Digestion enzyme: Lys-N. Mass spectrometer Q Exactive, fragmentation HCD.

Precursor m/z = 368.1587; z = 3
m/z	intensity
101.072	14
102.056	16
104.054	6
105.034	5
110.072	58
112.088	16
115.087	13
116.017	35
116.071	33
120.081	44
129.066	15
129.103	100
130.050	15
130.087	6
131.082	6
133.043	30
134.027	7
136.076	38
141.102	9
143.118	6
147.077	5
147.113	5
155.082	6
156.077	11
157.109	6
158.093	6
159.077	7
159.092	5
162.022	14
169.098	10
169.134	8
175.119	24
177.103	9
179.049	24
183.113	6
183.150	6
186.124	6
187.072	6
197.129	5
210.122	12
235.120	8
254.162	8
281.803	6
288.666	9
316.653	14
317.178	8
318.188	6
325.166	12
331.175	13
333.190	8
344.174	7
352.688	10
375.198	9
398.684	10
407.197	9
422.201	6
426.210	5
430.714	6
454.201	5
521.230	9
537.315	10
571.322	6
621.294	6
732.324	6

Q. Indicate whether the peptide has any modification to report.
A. Yes, the peptide has carbamidomethylation on C4, oxidation on M6 and carbamidomethylation on C8.

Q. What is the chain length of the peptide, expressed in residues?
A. The peptide has 8 residues.

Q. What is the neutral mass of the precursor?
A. The value is 1101.454 Da, the product of (m/z − 1.00728) and 3.

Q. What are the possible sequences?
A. KGFC[Carbamidomethyl]RM[Oxidation]QC[Carbamidomethyl]
Confidence: 99%
Competing matches: none

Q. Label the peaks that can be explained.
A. 101.072 is imm(Q); 104.054 is imm(M); 112.088 is imm(R-NH3); 120.081 is imm(F); 133.043 is imm(C(cam)); 158.093 is b3-H2O++; 169.098 is b2-NH3; 179.049 is y1; 186.124 is b2; 316.653 is b5-NH3++; 325.166 is b5++; 333.190 is b3; 398.684 is b6++; 454.201 is b7-NH3++

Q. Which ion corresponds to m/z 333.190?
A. The signal at m/z 333.190 is annotated b3: the first 3 residues (KGF), charge 1+.

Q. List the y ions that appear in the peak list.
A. y1.